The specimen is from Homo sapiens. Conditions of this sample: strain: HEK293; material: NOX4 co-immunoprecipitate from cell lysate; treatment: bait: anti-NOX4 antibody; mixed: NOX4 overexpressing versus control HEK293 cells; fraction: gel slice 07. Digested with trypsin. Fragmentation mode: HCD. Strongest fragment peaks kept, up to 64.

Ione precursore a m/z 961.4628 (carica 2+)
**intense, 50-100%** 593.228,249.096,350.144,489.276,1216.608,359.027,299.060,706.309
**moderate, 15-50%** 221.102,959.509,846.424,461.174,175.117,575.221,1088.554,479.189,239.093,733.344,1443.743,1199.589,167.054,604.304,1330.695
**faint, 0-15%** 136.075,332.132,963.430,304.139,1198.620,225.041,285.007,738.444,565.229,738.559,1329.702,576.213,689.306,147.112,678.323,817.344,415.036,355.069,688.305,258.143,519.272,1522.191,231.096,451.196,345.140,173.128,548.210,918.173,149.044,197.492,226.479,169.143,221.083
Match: [Gln->pyro-Glu]-QHTENIQELLEDTNVR, 0.99
Modifications: cyclisation to pyroglutamate on the N-terminus; Calculated monoisotopic mass: 1920.9177 Da; Mass error: -3.5 ppm; Matched intensity: 71%; Bond coverage: 12 of 15; Measured neutral mass: 1920.911 Da; Residues the ladder does not order: Q1-H2, T13-V15
Ion assignments: 593.228 b5, 249.096 b2, 350.144 b3, 489.276 y4, 1216.608 y10, 706.309 b6, 221.102 a2, 959.509 y8, 846.424 y7, 461.174 b4-H2O, 175.117 y1, 575.221 b5-H2O, 1088.554 y9, 479.189 b4, 733.344 y6, 1443.743 y12, 1199.589 y10-NH3, 604.304 y5, 332.132 b3-H2O, 963.430 b8, 1198.620 y10-H2O, 1329.702 y11, 576.213 b5-NH3, 817.344 b7-NH3, 688.305 b6-H2O, 231.096 int(TE), 345.140 int(TEN)